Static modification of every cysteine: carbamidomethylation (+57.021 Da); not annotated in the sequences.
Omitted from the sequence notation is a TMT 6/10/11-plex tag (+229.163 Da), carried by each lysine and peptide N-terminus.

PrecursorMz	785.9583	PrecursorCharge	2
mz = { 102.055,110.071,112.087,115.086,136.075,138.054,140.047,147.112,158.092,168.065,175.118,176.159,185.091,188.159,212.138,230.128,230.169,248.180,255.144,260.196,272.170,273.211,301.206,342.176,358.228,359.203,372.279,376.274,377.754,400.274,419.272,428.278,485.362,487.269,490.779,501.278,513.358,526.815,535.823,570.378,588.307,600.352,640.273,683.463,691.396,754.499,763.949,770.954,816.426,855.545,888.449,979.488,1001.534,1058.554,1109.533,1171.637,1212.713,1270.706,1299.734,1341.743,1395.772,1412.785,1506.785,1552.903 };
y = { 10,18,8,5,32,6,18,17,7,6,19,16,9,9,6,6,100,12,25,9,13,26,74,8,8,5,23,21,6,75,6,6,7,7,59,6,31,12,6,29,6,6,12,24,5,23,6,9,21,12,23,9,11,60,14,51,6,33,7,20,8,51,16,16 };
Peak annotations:
112.09	imm. R-NH3
158.09	y1-NH3
175.12	y1
185.09	SP internal
230.17	intact tag
255.14	y2-NH3
272.17	y2
273.21	a1
301.21	b1
342.18	y3-NH3
359.20	y3
372.28	a2
400.27	b2
485.36	a3
501.28	y5
513.36	b3
570.38	b4
588.31	y6
683.46	b5
754.50	b6
855.55	b7
888.45	y9
1001.53	y10
1058.55	y11
1171.64	y12
1212.71	b11
1270.71	y13
1299.73	b12
Sequences that fit: {"AVIGIATQSAASPR": "firm"}
Monoisotopic mass: 1569.9041 Da; Explained intensity: 59%; Observed mass: 1569.902 Da; Order not shown by the fragments: none

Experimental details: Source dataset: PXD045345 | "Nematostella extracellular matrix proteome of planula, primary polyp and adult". The material is from Nematostella vectensis. Conditions of this sample: material: decellularized mesoglea (extracellular matrix). Cleaved with trypsin. The measurements were made on Q Exactive.